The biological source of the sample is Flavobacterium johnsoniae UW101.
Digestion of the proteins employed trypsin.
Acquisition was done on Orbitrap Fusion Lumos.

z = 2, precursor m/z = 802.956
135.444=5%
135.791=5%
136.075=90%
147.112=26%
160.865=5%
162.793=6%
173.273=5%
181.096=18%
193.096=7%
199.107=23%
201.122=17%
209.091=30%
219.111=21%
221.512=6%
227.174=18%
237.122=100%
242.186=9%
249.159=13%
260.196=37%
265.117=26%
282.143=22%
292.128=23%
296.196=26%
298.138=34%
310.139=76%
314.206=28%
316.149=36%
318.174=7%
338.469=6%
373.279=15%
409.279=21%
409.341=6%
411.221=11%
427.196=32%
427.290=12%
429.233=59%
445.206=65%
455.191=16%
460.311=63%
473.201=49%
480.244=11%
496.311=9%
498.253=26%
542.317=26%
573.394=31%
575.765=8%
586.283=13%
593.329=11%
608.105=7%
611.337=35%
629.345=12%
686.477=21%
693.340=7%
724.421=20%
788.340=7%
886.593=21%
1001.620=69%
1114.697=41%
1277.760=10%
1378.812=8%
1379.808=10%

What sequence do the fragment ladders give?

Given a precursor m/z of 802.956 and a charge of 2+, the neutral mass equals 1603.897 Da.

y ladder, starting at 19.018 for water plus a proton, read from the C-terminus:
y1 147.112: +128.094 = K
y2 260.196: +113.084 = L/I
y3 373.279: +113.083 = L/I
y4 460.311: +87.032 = S
y5 573.394: +113.083 = L/I
y6 686.477: +113.083 = L/I
y8 886.593: +200.116 = a gap that could be L/I + S, or T + V
y9 1001.620: +115.027 = D
y10 1114.697: +113.077 = L/I
y11 1277.760: +163.063 = Y
y12 1378.812: +101.052 = T
Intact peptide (MH+) less the final y ion: 226.09 = a gap that could be E + P

What the steps support is {226.09}TYLD{200.116}LLSLLK; they leave the rest open. Any L could be I.

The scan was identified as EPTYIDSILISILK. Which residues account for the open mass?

EP weighs 226.095, for the gap of 226.09.
SI weighs 200.116, for the gap of 200.116.
Calculated mass 1603.907 Da; observed 1603.897 Da.

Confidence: firm
Identified fragments:
136.075,immonium Y
147.112,y1
199.107,a2
201.122,int SI
209.091,b2-H2O
227.174,int IL
237.122,int TY-CO
242.186,y2-H2O
260.196,y2
265.117,int TY
296.196,int SIL-H2O
298.138,int IDS-H2O
310.139,b3-H2O
314.206,int SIL
316.149,int IDS
373.279,y3
427.290,int SILI
429.233,int IDSI
460.311,y4
473.201,b4-H2O
573.394,y5
586.283,b5-H2O
686.477,y6
788.340,b7-H2O
886.593,y8
1001.620,y9
1114.697,y10
1277.760,y11
1378.812,y12
1379.808,y12 isotope